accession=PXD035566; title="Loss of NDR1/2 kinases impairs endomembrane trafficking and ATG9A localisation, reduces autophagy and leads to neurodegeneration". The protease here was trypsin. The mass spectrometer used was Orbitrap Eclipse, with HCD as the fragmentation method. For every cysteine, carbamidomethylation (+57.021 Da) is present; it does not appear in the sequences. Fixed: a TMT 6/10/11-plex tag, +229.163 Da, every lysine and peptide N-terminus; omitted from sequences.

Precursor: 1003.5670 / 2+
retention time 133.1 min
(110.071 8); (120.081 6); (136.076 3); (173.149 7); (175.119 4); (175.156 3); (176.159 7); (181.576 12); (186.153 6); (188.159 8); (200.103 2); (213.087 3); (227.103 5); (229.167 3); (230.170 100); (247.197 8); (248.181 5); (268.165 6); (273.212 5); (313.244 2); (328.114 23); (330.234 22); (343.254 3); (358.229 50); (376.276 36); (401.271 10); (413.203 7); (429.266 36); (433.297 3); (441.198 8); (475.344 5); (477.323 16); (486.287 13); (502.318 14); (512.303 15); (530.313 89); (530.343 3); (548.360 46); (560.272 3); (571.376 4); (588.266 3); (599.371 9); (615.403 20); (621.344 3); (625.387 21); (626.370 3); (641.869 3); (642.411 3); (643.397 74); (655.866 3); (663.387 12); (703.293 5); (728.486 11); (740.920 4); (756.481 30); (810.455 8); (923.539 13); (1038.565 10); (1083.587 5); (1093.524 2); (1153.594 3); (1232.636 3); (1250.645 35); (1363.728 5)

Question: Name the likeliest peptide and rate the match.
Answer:
1) QATLIPDDLFDATK | confident, 99%

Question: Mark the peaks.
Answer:
| m/z | ion |
|---|---|
| 376.276 | y1 |
| 477.323 | y2 |
| 548.360 | y3 |
| 663.387 | y4 |
| 810.455 | y5 |
| 923.539 | y6 |
| 1038.565 | y7 |
| 1153.594 | y8 |
| 1250.645 | y9 |
| 1363.728 | y10 |
| 358.229 | b1 |
| 429.266 | b2 |
| 530.313 | b3 |
| 643.397 | b4 |
| 756.481 | b5 |
| 1083.587 | b8 |
| 1232.636 | y9-H2O |
| 512.303 | b3-H2O |
| 625.387 | b4-H2O |
| 626.370 | b4-NH3 |
| 330.234 | a1 |
| 401.271 | a2 |
| 502.318 | a3 |
| 615.403 | a4 |
| 728.486 | a5 |
| 213.087 | internal PD |
| 328.114 | internal PDD |
| 441.198 | internal IPDD |
| 588.266 | internal PDDLF |
| 703.293 | internal PDDLFD |
| 120.081 | immonium F |
| 230.170 | tag ion |

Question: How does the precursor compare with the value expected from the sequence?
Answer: That is an error of +2.8 ppm, since the calculated m/z is 1003.5642.

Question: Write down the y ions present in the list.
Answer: y1, y2, y3, y4, y5, y6, y7, y8, y9 and y10.

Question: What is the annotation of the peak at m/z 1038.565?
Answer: m/z 1038.565: y7, the last 7 residues (DLFDATK), charge 1+.